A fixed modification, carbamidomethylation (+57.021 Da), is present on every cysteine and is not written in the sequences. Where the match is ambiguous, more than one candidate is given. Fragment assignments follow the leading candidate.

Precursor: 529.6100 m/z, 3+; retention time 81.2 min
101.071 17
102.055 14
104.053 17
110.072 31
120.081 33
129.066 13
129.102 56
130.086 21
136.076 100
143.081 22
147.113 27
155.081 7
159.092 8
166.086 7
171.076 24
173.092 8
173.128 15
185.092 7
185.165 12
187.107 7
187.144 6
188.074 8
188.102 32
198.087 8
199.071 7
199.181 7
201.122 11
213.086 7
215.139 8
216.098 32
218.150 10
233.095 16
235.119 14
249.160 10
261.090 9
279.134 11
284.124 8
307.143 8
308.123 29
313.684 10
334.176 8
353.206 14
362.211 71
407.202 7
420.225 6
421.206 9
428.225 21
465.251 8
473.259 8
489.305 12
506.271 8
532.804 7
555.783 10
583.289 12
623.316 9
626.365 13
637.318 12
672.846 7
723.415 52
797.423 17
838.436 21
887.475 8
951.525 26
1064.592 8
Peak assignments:
* 147.113 = y1
* 218.150 = y2
* 489.305 = y5
* 626.365 = y6
* 313.684 = y6++
* 723.415 = y7
* 362.211 = y7++
* 838.436 = y8
* 951.525 = y9
* 532.804 = y10++
* 216.098 = b2
* 129.102 = y1-H2O
* 130.086 = y1-NH3
* 201.122 = y2-NH3
* 353.206 = y7-H2O++
* 198.087 = b2-H2O
* 199.071 = b2-NH3
* 188.102 = a2
* 155.081 = internal TA-H2O
* 173.092 = internal TA
* 185.092 = internal DP-CO
* 213.086 = internal DP
* 235.119 = internal PH
* 308.123 = internal SGY
* 334.176 = internal GYI
* 407.202 = internal PHTA
* 421.206 = internal SGYI
* 506.271 = internal PHTAV
* 110.072 = imm(H)
* 136.076 = imm(Y)
Plausible peptides:
1) NTSGYILDPHTAVAK 99%
Mods: none; Molecular formula: C70H111N19O23; Error: -1.2 ppm; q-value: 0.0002; Protein: Threonine synthase-like 1 (THNSL1, Q8IYQ7); Location: 633-647; Measured neutral mass: 1585.808 Da; Termini: one end was not made by the enzyme

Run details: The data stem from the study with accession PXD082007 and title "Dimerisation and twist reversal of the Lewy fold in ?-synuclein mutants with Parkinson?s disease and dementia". The sample was prepared from Homo sapiens. The sample: material: brain; extract: sarkosyl-insoluble fraction; method: label-free LC-MS/MS, Q Exactive Plus. The digesting enzyme was trypsin. Precursor fragmentation: HCD.